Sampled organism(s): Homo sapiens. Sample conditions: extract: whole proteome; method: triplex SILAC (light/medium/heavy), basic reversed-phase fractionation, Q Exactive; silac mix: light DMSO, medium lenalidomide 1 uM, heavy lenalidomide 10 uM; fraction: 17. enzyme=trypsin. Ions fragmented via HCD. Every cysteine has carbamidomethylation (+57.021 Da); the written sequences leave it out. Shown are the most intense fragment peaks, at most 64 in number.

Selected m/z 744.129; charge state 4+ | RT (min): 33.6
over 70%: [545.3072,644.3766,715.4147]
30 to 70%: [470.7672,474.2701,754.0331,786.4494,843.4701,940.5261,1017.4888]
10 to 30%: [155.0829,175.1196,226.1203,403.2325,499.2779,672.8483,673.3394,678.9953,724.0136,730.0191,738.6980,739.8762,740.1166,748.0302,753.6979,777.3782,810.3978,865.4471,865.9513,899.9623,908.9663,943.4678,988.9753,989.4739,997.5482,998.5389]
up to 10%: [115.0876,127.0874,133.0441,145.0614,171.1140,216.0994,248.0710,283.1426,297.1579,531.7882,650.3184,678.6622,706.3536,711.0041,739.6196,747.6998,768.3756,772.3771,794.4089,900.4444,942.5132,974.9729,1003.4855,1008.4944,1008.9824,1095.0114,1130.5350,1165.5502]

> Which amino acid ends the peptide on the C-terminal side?
Arginine, R.

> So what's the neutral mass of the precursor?
2972.487 Da, which is the difference m/z − 1.00728 multiplied by 4.

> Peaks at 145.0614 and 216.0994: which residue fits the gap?
The match is alanine (A): gap 71.0380, residue mass 71.0371.

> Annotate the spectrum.
175.12: y1, 403.23: y3, 474.27: y4, 545.31: y5, 644.38: y6, 715.41: y7, 786.45: y8, 843.47: y9, 940.53: y10, 470.77: y10^2, 997.55: y11, 499.28: y11^2, 145.06: b2, 216.10: b3, 672.85: b14^2, 794.41: b16^2, 865.45: b18^2, 908.97: b19^2, 988.98: b20^2, 1017.49: b21^2, 678.66: b21^3, 730.02: b23^3, 753.70: b24^3, 777.38: b25^3, 810.40: b26^3, 899.96: b19-18^2, 900.44: b19-17^2, 1008.98: b21-17^2, 739.62: precursor-18^4, 739.88: precursor-17^4, 127.09: internal-GP-28, 155.08: internal-GP, 171.11: internal-AV, 226.12: internal-PQ, 248.07: internal-SC, 283.14: internal-GPQ, 297.16: internal-PGAA, 133.04: immonium C(cam), 679.00: b21^3 M+1, 754.03: b24^3 M+1, 865.95: b18^2 M+1, 989.47: b20^2 M+1

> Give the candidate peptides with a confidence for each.
SGAGPQPRPGRPADKDAASCGPGAAVAAVER
Match probability: 99%
Alternatives: -

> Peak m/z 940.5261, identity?
At m/z 940.5261: y10, corresponding to the last 10 residues (PGAAVAAVER), charge 1+.

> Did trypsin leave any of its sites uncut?
1 missed: after K15.

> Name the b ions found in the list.
b2, b3, b14, b16, b18, b19, b20, b21, b23, b24, b25 and b26.